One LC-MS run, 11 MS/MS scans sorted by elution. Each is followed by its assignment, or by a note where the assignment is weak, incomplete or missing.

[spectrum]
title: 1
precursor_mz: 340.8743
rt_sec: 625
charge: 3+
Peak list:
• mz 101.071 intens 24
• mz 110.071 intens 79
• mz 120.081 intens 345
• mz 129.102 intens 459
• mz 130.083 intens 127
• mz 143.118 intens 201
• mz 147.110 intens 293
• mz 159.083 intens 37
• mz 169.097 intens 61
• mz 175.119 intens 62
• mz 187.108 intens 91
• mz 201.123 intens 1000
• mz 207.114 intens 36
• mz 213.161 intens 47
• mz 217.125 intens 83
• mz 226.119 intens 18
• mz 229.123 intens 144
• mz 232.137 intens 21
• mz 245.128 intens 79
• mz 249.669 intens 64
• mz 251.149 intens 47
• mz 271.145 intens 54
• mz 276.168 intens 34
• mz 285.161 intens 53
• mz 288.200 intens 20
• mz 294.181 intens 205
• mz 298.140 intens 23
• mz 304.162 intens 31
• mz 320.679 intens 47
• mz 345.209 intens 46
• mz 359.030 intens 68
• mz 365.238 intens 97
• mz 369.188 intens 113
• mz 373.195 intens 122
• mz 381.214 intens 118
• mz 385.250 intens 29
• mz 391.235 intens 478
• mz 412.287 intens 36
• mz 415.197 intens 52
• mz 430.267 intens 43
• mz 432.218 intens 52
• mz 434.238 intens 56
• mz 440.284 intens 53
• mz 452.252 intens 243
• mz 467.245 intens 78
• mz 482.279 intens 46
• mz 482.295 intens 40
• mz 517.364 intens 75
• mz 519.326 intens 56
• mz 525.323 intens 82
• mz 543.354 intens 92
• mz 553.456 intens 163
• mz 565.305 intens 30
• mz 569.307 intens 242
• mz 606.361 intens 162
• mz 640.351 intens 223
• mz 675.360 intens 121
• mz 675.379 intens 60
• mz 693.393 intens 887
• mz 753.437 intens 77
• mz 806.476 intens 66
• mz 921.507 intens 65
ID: not identified

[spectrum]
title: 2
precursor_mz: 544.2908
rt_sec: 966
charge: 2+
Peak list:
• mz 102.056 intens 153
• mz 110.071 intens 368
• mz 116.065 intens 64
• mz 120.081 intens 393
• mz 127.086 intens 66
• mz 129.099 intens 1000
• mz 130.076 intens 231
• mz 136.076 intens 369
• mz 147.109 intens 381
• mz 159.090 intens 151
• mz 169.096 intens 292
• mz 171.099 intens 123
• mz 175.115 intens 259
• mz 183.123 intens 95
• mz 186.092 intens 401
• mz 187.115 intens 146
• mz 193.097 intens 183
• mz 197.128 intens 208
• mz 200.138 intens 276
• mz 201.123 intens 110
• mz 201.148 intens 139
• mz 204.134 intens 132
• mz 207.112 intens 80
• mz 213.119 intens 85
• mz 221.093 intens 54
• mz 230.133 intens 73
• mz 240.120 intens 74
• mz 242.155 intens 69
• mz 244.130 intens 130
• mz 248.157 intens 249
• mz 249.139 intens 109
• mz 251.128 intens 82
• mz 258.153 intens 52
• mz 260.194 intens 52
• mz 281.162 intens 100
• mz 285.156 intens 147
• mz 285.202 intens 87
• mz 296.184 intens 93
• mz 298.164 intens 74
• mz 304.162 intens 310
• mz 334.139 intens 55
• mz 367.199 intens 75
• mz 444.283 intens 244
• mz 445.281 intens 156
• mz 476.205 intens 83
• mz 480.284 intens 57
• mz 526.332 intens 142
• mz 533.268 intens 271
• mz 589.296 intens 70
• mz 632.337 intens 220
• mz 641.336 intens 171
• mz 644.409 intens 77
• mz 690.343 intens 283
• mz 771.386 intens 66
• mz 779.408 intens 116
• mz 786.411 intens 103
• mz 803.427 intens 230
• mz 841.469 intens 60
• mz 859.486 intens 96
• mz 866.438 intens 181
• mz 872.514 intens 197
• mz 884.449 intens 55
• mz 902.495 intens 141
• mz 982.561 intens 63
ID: ANVETQIQGK 0.60
Assignments: y7 (803.43) | b8-H2O (866.44) | y4 (445.28) | Imm-E (102.06) | b3 (285.16) | y8 (902.50) | y2 (204.13) | b8 (884.45)

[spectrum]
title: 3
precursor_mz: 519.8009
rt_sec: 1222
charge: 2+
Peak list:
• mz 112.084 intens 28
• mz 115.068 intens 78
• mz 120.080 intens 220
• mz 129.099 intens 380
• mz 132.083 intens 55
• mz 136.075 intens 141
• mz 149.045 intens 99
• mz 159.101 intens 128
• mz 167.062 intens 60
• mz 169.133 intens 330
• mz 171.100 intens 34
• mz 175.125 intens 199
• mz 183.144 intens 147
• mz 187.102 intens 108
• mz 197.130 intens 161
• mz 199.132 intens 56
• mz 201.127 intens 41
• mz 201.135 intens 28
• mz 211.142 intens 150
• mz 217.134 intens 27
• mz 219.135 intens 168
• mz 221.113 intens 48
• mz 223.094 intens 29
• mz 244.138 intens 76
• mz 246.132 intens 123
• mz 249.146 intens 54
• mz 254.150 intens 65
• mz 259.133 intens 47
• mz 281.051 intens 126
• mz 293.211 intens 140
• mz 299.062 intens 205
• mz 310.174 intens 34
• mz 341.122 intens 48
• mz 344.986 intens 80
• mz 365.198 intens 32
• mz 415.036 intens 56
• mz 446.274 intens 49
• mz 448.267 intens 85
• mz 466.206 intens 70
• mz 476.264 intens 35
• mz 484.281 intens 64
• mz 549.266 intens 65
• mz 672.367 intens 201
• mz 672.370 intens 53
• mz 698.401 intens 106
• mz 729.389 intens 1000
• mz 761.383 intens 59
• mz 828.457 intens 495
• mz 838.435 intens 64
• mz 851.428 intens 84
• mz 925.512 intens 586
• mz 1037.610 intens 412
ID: IPVGPETLGR 0.85
Assignments: y7 (729.39) | y9 (925.51) | y8 (828.46) | y6 (672.37) | b2 (211.14) | int. PVG (254.15) | y4 (446.27) | y7^2 (365.20)

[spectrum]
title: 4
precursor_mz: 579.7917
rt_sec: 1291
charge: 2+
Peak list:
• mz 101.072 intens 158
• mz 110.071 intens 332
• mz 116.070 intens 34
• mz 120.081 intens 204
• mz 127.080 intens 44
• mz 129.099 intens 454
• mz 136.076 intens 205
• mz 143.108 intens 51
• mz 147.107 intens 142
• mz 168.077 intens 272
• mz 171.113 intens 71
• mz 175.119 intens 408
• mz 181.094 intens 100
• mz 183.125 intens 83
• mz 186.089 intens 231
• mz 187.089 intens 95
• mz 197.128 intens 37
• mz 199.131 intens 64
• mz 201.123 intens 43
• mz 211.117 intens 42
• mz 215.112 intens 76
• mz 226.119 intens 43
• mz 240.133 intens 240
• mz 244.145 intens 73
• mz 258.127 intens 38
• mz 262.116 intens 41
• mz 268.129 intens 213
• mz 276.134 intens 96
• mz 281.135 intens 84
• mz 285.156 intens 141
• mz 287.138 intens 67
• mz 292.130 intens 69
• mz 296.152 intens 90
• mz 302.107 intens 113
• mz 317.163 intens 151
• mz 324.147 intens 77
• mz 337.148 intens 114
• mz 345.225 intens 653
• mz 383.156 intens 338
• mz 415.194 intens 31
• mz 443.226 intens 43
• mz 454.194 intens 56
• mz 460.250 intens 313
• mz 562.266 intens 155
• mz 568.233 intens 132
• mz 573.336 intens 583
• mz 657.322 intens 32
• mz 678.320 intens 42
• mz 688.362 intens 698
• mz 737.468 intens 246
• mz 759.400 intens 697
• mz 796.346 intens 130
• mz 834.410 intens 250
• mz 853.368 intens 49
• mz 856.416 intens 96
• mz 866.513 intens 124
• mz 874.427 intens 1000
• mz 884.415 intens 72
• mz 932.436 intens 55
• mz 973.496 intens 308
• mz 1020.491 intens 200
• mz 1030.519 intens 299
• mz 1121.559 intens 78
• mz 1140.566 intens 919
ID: unidentified

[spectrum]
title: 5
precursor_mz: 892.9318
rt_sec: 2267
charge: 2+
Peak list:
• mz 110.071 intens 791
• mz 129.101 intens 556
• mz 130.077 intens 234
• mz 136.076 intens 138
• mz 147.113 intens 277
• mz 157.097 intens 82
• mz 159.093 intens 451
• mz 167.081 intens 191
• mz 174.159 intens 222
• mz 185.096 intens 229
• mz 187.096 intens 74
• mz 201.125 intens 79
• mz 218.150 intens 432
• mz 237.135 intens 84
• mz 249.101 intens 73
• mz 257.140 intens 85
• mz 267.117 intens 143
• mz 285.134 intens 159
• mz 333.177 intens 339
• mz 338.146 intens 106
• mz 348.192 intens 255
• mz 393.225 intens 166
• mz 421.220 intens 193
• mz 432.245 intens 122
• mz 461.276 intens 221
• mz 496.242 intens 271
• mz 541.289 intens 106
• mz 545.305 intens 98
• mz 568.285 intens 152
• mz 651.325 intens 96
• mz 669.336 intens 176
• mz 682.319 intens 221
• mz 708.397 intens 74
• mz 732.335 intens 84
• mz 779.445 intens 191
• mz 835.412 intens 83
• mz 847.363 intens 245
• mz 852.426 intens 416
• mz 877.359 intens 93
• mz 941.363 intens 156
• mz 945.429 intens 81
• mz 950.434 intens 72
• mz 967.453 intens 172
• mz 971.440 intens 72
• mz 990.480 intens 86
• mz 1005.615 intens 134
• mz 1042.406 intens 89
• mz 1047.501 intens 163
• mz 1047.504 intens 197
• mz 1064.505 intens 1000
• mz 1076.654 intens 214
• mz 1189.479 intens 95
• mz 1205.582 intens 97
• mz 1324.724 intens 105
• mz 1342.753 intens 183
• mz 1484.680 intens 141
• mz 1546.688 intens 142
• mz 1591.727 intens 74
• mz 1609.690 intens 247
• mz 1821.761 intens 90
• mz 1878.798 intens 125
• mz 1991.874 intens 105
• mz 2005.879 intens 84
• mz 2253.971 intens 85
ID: unknown

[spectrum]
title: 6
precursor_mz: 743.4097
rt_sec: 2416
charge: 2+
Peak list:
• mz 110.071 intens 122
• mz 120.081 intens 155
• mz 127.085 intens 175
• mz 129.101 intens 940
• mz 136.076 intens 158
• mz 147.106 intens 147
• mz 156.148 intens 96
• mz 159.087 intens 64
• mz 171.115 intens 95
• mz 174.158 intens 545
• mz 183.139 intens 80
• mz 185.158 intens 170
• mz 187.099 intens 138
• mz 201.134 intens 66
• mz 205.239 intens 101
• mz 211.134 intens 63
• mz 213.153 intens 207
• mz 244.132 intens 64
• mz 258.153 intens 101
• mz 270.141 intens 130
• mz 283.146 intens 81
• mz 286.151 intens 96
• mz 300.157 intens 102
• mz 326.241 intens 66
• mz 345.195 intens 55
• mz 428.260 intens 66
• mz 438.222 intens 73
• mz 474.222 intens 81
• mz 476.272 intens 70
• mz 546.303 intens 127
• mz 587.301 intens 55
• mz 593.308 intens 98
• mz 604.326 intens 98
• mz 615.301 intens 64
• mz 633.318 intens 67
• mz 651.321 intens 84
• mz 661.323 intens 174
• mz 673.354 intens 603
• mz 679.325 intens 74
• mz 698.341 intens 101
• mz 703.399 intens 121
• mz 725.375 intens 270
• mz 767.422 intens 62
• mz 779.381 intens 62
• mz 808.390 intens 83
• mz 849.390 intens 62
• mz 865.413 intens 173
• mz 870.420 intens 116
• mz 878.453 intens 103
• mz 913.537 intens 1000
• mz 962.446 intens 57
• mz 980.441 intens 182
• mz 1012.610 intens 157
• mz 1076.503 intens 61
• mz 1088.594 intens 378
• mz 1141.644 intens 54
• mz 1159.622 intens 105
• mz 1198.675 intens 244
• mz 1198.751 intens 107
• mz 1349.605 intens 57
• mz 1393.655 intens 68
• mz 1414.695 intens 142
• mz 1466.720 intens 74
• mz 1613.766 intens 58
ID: SSIGEVPIVQSELK 0.98
Assignments: y8 (913.54) | y1-H2O (129.10) | y11 (1198.68) | y9 (1012.61) | b3-H2O (270.14) | y6 (703.40) | int. IGE (300.16) | y5 (604.33) | b5 (474.22) | y4 (476.27) | y5-NH3 (587.30) | y10 (1141.64)

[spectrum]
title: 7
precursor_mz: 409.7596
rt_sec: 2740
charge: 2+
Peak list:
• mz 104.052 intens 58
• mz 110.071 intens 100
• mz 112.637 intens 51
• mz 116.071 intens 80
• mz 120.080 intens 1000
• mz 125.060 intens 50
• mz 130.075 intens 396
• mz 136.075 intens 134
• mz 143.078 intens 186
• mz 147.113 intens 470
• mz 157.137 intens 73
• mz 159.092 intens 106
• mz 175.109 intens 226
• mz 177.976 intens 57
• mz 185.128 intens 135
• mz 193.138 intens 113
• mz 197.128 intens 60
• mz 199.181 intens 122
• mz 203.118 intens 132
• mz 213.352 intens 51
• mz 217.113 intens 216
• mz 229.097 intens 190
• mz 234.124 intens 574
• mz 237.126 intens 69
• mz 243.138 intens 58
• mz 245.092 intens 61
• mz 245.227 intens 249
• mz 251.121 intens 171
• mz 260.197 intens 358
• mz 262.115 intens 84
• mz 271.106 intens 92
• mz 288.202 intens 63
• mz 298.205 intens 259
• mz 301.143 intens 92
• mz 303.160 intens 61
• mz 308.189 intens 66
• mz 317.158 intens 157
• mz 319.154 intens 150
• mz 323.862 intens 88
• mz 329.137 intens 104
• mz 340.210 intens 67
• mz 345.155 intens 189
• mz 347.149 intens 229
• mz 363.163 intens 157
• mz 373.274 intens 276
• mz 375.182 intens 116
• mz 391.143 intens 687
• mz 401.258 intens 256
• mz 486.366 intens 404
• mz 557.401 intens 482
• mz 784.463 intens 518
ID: no confident match

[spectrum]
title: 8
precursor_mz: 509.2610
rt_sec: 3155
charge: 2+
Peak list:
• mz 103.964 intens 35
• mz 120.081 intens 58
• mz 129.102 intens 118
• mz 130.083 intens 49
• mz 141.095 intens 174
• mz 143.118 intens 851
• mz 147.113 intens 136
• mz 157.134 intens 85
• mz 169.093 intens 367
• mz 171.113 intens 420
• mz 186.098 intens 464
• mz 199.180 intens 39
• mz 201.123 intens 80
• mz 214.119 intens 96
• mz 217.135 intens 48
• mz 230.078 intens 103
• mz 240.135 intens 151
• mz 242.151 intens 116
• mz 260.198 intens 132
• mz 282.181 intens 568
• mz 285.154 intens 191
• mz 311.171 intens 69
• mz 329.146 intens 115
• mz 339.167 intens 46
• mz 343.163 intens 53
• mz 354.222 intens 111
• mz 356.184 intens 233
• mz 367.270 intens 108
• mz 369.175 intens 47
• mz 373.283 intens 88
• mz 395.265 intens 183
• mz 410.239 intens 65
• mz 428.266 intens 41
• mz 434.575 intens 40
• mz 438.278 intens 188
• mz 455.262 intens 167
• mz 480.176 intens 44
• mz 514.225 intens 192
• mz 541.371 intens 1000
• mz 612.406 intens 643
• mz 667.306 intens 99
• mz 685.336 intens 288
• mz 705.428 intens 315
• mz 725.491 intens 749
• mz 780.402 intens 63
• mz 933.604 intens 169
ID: unidentified
Seems to contain ions of: AVANVNDIIAPALIK, 3+, precursor 507.97. Ions: y1 (147.11) | b2 (171.11) | b3 (242.15) | y2 (260.20) | y3 (373.28) | b5 (455.26) | y5 (541.37) | y6 (612.41) | y7 (725.49)

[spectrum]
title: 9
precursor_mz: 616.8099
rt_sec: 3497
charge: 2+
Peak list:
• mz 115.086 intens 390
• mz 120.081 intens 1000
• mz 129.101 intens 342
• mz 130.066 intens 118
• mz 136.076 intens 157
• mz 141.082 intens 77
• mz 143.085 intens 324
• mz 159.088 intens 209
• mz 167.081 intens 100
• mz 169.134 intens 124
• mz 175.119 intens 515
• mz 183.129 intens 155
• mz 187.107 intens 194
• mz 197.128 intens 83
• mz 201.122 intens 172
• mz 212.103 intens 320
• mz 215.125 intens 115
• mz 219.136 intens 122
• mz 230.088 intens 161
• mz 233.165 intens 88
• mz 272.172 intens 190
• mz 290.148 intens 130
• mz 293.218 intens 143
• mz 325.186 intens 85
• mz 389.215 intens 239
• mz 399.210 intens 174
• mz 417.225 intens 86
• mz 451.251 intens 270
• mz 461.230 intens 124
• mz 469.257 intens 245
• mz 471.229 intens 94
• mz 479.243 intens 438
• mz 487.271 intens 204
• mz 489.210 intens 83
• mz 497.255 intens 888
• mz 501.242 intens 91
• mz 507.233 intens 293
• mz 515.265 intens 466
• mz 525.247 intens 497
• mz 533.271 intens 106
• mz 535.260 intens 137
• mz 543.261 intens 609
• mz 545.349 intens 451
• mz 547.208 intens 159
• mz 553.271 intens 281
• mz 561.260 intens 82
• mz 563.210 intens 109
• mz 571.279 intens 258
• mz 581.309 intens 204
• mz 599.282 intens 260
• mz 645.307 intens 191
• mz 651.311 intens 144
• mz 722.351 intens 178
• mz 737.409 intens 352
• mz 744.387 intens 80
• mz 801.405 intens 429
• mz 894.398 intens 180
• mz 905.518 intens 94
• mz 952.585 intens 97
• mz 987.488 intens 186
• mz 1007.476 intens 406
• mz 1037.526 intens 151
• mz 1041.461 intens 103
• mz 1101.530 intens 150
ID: unidentified

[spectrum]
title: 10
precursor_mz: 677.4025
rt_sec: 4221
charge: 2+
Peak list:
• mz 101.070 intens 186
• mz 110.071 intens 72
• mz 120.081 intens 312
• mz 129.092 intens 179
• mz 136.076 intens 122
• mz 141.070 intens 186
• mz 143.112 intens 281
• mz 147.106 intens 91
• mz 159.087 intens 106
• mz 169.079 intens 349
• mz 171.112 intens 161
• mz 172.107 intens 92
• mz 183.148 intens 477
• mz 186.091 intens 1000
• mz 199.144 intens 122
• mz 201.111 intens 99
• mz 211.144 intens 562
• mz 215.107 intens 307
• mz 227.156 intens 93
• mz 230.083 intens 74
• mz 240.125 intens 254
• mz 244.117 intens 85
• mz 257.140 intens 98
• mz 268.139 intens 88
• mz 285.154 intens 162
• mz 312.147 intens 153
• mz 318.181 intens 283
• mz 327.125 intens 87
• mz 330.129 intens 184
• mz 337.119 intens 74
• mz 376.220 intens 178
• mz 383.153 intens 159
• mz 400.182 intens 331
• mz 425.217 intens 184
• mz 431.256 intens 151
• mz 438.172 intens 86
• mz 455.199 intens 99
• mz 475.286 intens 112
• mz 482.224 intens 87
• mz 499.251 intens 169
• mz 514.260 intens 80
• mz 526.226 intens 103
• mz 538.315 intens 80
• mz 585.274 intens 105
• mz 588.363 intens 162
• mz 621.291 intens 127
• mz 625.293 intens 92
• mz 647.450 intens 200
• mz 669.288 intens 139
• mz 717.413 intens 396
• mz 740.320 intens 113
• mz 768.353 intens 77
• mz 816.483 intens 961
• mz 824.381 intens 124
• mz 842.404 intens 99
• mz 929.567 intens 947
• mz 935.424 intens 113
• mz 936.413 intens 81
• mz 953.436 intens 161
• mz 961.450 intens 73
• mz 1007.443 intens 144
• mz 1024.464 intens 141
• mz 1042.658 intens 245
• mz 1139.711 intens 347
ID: VDPLIVELVTGAK 0.98
Assignments: y8 (816.48) | y9 (929.57) | y7 (717.41) | y11 (1139.71) | b2 (215.11) | y10 (1042.66) | y4 (376.22) | y6 (588.36) | y5 (475.29) | b5 (538.32)

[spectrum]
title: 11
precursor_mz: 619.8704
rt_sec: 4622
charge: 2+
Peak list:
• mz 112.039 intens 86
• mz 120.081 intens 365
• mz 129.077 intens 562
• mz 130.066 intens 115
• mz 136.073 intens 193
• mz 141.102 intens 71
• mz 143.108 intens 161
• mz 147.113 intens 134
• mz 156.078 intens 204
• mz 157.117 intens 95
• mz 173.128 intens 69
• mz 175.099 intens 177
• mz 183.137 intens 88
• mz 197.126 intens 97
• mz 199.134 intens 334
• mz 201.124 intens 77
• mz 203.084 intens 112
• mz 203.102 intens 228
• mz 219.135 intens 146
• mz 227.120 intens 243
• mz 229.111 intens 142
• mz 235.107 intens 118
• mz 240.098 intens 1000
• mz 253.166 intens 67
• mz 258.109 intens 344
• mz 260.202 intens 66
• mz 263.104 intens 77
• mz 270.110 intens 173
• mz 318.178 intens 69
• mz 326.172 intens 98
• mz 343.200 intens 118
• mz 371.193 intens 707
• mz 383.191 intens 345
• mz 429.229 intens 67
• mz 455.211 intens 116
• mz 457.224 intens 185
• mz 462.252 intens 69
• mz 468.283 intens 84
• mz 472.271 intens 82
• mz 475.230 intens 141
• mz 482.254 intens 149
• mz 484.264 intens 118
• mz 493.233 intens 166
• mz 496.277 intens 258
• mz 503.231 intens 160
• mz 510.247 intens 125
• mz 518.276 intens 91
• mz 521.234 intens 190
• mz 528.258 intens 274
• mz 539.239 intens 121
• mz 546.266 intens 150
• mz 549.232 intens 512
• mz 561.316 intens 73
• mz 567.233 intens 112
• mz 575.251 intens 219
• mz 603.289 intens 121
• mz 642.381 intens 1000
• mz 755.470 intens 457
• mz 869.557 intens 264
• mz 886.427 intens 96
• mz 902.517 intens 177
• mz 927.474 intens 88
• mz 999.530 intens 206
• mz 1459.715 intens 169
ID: (ac)-SQLLLPGDLIK 0.70
Assignments: b2-H2O (240.10) | y6 (642.38) | b3 (371.19) | y7 (755.47) | int. LPGD (383.19) | b2 (258.11) | int. PGDLI (496.28) | int. PGD (270.11) | y1 (147.11) | a3 (343.20) | y2 (260.20)

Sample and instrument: For digestion, trypsin was used.